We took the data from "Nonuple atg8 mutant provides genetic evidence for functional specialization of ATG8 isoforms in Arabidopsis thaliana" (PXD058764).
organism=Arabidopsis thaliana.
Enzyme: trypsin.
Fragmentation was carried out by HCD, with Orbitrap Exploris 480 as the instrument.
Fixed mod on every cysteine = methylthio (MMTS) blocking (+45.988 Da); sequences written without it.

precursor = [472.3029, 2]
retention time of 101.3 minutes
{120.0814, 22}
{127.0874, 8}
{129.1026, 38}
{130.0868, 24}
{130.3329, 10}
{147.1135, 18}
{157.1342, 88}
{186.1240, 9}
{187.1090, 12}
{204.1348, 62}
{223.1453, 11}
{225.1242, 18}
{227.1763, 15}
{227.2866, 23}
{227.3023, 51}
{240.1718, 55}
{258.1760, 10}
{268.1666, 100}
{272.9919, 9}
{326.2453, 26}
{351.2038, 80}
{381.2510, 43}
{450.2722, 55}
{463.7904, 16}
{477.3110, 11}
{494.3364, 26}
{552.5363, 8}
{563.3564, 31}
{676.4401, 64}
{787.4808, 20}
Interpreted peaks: {"147.1135": "y1 +K", "204.1348": "y2 +G", "351.2038": "y3 +F", "450.2722": "y4 +V", "563.3564": "y5 +I", "676.4401": "y6 +L", "268.1666": "b2 +(+26.02)-LQ", "381.2510": "b3 +L", "494.3364": "b4 +I", "129.1026": "y1-H2O", "130.0868": "y1-NH3", "186.1240": "y2-H2O", "187.1090": "y2-NH3", "787.4808": "y7-NH3", "477.3110": "b4-NH3", "240.1718": "a2", "463.7904": "parent-NH3^2+", "227.1763": "internal LI", "326.2453": "internal LIV", "120.0814": "imm. F"}
Assignment: (+26.02)-LQLIVFGK
Confidence: high, 90%
Modifications: an acetaldehyde adduct on the N-terminus | Mass error: +1.1 ppm | Bond coverage: 6 of 7